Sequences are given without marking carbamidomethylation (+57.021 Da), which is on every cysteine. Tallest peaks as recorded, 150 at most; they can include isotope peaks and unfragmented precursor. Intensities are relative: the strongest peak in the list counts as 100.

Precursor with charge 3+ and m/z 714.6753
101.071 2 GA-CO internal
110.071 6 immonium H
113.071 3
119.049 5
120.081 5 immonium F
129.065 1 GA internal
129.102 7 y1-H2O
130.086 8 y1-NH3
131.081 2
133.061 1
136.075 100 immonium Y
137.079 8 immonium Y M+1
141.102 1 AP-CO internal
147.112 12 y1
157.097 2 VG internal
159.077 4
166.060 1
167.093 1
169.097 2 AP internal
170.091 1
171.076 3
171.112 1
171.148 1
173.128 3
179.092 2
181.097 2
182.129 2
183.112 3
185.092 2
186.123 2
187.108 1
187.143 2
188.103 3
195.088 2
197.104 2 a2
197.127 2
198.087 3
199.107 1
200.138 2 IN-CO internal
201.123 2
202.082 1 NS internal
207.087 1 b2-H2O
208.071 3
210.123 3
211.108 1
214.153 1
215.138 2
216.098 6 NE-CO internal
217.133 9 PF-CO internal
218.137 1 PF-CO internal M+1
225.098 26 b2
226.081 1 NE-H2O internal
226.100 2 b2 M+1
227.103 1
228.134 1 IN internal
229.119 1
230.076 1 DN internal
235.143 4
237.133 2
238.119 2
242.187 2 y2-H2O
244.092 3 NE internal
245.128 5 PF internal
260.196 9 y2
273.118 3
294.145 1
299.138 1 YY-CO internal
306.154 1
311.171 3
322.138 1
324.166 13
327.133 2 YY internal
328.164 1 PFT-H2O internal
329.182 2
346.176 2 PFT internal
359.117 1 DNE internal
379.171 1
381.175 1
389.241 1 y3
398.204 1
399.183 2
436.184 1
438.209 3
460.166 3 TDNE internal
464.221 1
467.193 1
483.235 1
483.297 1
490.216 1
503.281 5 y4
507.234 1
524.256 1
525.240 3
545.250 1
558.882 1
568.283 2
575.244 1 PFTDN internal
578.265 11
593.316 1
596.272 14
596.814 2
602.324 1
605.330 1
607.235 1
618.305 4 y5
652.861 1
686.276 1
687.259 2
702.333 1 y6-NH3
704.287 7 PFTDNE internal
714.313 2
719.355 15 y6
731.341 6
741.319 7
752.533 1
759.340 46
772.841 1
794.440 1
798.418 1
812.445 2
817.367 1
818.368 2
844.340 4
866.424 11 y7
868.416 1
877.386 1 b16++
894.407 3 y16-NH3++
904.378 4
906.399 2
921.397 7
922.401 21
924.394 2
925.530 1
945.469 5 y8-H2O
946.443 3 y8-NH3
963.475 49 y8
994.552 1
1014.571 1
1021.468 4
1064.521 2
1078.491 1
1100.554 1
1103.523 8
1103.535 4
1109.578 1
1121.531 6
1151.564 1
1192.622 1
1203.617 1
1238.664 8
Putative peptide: SHINSSYYVGAPFTDNEIK (very likely)
Modified residues: none
Theoretical neutral mass: 2141.0065 Da
Explained intensity: 53%
Cleavages seen: 9 of 18
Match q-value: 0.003
Source protein: Dipeptidyl peptidase 3 (DASC09_004660, A0AAV5QEH5)
Protein positions: 175-193
Residues whose order the peaks leave open: S1-H2, I3-A11

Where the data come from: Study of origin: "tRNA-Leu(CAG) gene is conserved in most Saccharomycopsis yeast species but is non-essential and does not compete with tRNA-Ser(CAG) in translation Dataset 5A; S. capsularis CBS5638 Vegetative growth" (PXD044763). The origin of the sample is Saccharomycopsis capsularis. The peptides come from proteins digested with trypsin. The measurements were made on Q Exactive. Peaks come from MaxQuant's processed lists, in which most multiply charged fragments are given as 1+.